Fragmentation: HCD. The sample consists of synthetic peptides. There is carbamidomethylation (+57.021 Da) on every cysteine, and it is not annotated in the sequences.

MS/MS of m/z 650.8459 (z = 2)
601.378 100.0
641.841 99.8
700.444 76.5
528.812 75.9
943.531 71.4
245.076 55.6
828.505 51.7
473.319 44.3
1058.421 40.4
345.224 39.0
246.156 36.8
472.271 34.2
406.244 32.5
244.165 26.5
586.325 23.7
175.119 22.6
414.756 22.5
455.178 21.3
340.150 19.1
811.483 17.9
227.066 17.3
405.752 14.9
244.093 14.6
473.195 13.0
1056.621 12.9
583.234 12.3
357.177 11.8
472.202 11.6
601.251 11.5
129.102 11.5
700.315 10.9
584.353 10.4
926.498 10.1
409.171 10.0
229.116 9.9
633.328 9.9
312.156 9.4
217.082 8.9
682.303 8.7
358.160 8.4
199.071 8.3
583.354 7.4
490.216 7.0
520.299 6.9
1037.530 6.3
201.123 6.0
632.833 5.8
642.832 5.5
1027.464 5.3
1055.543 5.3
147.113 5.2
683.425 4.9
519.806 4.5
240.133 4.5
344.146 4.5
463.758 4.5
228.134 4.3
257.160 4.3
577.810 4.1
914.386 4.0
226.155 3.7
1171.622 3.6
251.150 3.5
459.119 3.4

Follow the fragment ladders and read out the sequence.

Charge 2+ and m/z 650.8459 put the neutral mass of the precursor at 1299.677 Da.

With water plus a proton (19.018) as the starting point, the y ladder from the C-terminus reads:
y1 175.119: +156.101 = R
y2 246.156: +71.037 = A
y3 345.224: +99.068 = V
y4 473.319: +128.095 = K
y5 601.378: +128.059 = Q
y6 700.444: +99.066 = V
y7 828.505: +128.061 = Q
y8 943.531: +115.026 = D
y9 1056.621: +113.090 = L/I
How far from the last y ion to MH+? 244.06 = tentatively D + E, order unknown

b series read N-terminus first; origin at a proton (1.007):
b2 245.076: +244.069 = tentatively D + E, or M(+15.99) + P, order unknown
b3 358.160: +113.084 = L/I
b5 601.251: +243.091 = tentatively D + Q, or E + N, or G + W, order unknown
b6 700.315: +99.064 = V
b? 1055.543: +355.228 = an unassigned stretch
Step from the last b ion to MH+ less water: 227.13 = tentatively A + R, or L/I + N, or Q + V, order unknown

These singly charged ions give only part of the sequence: <gap 244.069>LDQVQKVAR. I and L are not distinguished.

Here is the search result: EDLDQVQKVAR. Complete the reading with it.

244.069: ED, 244.070 by calculation
Total: 1299.678 Da calculated, 1299.677 Da from the precursor.

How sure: 99%
Peaks accounted for: 175.12 -> y1, 246.16 -> y2, 345.22 -> y3, 473.32 -> y4, 601.38 -> y5, 700.44 -> y6, 828.51 -> y7, 414.76 -> y7++, 943.53 -> y8, 472.27 -> y8++, 1056.62 -> y9, 528.81 -> y9++, 586.33 -> y10++, 245.08 -> b2, 358.16 -> b3, 601.25 -> b5, 700.32 -> b6, 1055.54 -> b9, 584.35 -> y5-NH3, 683.43 -> y6-NH3, 811.48 -> y7-NH3, 406.24 -> y7-NH3++, 926.50 -> y8-NH3, 463.76 -> y8-NH3++, 519.81 -> y9-H2O++, 520.30 -> y9-NH3++, 577.81 -> y10-NH3++, 227.07 -> b2-H2O, 340.15 -> b3-H2O, 455.18 -> b4-H2O, 583.23 -> b5-H2O, 682.30 -> b6-H2O, 1037.53 -> b9-H2O, 217.08 -> a2, 641.84 -> p-H2O++, 201.12 -> int. DL-CO, 228.13 -> int. QV, 229.12 -> int. DL, 244.09 -> int. DQ, 257.16 -> int. QK, 344.15 -> int. DLD, 357.18 -> int. LDQ, 472.20 -> int. DLDQ